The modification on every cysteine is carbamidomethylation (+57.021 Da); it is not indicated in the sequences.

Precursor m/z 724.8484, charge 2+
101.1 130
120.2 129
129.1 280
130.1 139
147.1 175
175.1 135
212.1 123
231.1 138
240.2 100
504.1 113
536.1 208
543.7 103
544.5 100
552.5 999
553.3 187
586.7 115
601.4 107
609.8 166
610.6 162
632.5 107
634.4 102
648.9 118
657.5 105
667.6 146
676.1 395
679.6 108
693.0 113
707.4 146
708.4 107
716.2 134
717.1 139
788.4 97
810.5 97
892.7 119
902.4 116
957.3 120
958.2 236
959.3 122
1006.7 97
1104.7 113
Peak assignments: 147.1 [y1 +K], 536.1 [y4 +ELF], 892.7 [y7 +DLK], 1006.7 [y8 +N], 504.1 [y8(2+)], 552.5 [y9(2+) +P], 609.8 [y10(2+) +D], 667.6 [y11(2+) +D], 231.1 [b2 +DD], 129.1 [y1-18], 716.2 [precursor-18(2+)], 120.2 [immonium F]
Interpretation: DDDPNDLKELFK, 99%
Precursor mass error: -0.6 ppm
Explained intensity: 42%
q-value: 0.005
Observed mass: 1447.682 Da

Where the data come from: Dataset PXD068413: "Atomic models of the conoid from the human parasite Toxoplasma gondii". The biological material was derived from Toxoplasma gondii. The peptides come from proteins digested with trypsin. Measurements were performed with Orbitrap Eclipse as the instrument. Fragment masses are of low resolution, good to about 0.5 m/z.